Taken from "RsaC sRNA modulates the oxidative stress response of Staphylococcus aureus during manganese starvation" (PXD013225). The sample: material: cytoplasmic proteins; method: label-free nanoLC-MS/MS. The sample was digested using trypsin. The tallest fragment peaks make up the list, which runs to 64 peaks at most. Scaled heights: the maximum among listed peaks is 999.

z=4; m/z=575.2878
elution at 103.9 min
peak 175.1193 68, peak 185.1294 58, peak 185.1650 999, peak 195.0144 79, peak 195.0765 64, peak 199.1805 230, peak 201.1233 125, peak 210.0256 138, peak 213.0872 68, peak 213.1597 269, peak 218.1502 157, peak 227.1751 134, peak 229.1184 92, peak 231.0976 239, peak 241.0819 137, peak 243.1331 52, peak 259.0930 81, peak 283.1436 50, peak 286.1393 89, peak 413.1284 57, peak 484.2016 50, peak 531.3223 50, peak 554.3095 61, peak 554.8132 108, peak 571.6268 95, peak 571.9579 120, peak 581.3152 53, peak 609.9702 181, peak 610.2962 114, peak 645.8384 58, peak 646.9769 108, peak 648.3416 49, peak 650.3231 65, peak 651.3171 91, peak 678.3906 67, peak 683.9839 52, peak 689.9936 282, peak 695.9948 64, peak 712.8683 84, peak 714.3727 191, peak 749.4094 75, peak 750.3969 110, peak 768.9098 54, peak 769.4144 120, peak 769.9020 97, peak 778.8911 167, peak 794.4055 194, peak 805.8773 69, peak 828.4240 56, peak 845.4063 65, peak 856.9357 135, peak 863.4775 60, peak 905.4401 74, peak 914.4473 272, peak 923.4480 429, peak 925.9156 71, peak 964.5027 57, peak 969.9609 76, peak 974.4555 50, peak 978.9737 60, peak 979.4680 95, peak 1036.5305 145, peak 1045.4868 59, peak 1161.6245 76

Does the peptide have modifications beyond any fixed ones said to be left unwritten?
Yes, it carries deamidation on N5.

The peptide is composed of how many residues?
The peptide has 20 residues.

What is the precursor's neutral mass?
Mass (neutral) 2297.122 Da, computed as (m/z − 1.00728) × 4.

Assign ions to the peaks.
y2	218.1502
y10	1161.6245
y10(2+)	581.3152
y11(2+)	645.8384
y12(2+)	714.3727
y13(2+)	778.8911
y14(2+)	828.4240
y15(2+)	856.9357
y15(3+)	571.6268
y16(2+)	914.4473
y16(3+)	609.9702
y17(2+)	978.9737
y18(3+)	695.9948
b2	213.1597
y2-17	201.1233
y16-18(2+)	905.4401
y17-18(2+)	969.9609
a2	185.1650
GVE internal	286.1393
y15(3+) isotope	571.9579
y17(2+) isotope	979.4680

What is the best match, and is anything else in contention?
LVEEN[Deamidated]GVEHEGELDRYPLAK (98%)

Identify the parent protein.
DNA-directed RNA polymerase subunit beta (rpoB, Q932F8), residues 694 to 713.

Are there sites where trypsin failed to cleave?
Total missed: 1 (after R15).